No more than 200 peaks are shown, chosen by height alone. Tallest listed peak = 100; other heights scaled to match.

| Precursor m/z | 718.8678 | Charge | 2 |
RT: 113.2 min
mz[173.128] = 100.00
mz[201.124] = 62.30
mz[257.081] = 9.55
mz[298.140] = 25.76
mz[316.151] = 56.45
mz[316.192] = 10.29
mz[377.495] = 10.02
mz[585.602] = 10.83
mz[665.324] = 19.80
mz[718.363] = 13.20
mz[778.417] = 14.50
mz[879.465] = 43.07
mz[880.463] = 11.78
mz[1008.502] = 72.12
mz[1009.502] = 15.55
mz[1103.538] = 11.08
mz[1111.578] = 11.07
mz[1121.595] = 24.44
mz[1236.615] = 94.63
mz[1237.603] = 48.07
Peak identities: y_5 665.32; y_6 778.42; y_7 879.47; y_8 1008.50; y_9 1121.60; y_10 1236.62; b_2 201.12; b_3 316.15; b_3-H2O 298.14; a_2 173.13; y_7 M+1 880.46; y_8 M+1 1009.50
Rank 1: TVDIETIEDFVR, 0.99
Chemical formula: C63H101N15O23 | Mass error: +1.1 ppm | Bond coverage: 6 of 11 | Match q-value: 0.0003 | Protein: Vitellogenin domain-containing protein (RvY_01091-1, A0A1D1UL60) | Protein positions: 2560-2571 | Taxon: Ramazzottius varieornatus | Precursor neutral mass: 1435.721 Da

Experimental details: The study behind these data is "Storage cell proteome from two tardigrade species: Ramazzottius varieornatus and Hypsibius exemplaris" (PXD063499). The study's record names Ramazzottius varieornatus and Hypsibius exemplaris. Recorded for this sample: material: storage cells; treatment: starved 48 h. Protein cleavage by trypsin. Fragmentation: HCD; instrument: Orbitrap Exploris 480.